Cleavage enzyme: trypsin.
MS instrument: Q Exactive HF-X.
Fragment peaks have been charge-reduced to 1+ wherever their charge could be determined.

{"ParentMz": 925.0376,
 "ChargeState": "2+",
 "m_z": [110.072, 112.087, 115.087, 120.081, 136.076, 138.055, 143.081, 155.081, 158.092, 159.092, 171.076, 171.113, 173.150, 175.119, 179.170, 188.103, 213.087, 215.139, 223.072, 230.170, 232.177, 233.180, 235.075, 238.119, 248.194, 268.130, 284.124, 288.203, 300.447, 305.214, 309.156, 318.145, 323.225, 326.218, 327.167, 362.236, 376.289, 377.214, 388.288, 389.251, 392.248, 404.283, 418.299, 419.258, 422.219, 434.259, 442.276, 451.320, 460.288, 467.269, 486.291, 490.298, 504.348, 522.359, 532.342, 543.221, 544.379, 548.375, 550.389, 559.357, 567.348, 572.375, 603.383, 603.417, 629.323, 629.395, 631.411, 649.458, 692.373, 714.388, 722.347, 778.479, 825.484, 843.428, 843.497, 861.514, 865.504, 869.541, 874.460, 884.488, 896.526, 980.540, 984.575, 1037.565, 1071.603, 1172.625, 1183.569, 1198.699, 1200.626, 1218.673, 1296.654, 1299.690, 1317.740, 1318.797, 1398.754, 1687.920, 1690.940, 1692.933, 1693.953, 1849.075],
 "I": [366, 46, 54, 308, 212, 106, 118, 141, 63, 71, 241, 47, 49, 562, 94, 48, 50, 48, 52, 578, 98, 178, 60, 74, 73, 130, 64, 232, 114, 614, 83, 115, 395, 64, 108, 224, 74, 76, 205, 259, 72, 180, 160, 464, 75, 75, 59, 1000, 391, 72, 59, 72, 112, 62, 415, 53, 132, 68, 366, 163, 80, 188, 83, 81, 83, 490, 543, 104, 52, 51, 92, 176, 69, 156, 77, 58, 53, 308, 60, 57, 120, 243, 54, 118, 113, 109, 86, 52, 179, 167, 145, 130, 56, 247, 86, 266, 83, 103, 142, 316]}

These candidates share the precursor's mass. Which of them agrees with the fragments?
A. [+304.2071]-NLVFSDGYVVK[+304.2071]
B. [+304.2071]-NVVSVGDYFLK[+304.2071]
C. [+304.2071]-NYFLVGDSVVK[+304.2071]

A ([+304.2071]-NLVFSDGYVVK[+304.2071]). Ion matches (b and y): 18 for A, 3 for B and 7 for C.

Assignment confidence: secure
Assignments: 451.320 (y1), 550.389 (y2), 649.458 (y3), 869.541 (y5), 984.575 (y6), 1071.603 (y7), 1218.673 (y8), 1317.740 (y9), 419.258 (b1), 532.342 (b2), 631.411 (b3), 778.479 (b4), 865.504 (b5), 980.540 (b6), 1037.565 (b7), 1200.626 (b8), 1299.690 (b9), 1398.754 (b10), 504.348 (a2), 603.417 (a3), 1172.625 (a8), 1849.075 (prec), 120.081 (immonium F), 136.076 (immonium Y), 305.214 (tag ion)